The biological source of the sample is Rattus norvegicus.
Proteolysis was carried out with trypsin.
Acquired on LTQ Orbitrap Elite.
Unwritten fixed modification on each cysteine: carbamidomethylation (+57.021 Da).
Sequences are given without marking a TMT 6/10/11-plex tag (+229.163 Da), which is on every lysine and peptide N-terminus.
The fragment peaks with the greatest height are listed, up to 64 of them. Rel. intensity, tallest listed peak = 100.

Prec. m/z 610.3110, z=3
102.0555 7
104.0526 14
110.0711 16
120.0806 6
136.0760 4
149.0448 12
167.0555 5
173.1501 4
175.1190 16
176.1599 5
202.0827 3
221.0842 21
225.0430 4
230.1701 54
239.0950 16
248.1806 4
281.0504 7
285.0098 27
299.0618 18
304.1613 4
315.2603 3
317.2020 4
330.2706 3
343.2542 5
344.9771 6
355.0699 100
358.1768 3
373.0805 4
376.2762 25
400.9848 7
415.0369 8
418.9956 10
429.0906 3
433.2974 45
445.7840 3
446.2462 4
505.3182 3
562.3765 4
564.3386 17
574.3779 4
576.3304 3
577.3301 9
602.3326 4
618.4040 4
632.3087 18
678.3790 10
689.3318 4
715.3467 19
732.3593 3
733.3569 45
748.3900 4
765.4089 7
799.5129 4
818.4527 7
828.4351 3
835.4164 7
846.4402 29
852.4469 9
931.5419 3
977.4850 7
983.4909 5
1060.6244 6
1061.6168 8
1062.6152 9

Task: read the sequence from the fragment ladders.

Precursor at m/z 610.3110 and 3+, hence neutral mass 1827.911 Da.

y ions, from the C-terminus, starting at water plus a proton (19.018):
y1 376.2762: +357.2584 = K(+229.16)
y2 433.2974: +57.0212 = G
y3 564.3386: +131.0412 = M
y4 678.3790: +114.0404 = N
y5 765.4089: +87.0299 = S
y6 852.4469: +87.0380 = S
y7 983.4909: +131.0440 = M
From the last y ion to the intact peptide (MH+): 845.43 = a gap, not read here

b ions: N-terminus first, starting mass one proton (1.007):
b1 317.2020: +316.1947 = S with the terminal +229.16
b2 446.2462: +129.0442 = E
b ion 632.3087: +186.0625 = maybe W, or A + D, or E + G; order not shown
b ion 733.3569: +101.0482 = T
b ion 846.4402: +113.0833 = L/I
b ion 977.4850: +131.0448 = M

So far the sequence reads SE[gap 186.0625]TLMSSNMGK, with masses in place of the unread parts. Read L as L or I.

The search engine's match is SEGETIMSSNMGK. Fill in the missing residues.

186.0625 Da is GE, whose residues add up to 186.064.
Calculated mass 1827.911 Da; observed 1827.911 Da.

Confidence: firm
Annotated peaks:
whole tag	230.1701
y2	433.2974
b5	733.3569
b6	846.4402
y1	376.2762
b5-H2O	715.3467
b4	632.3087
y3	564.3386
M immonium	104.0526
y4	678.3790
y6	852.4469
y6-NH3	835.4164
E immonium	102.0555
b7	977.4850
y5	765.4089
y7	983.4909
b1	317.2020
y5-NH3	748.3900
b2	446.2462
b6-H2O	828.4351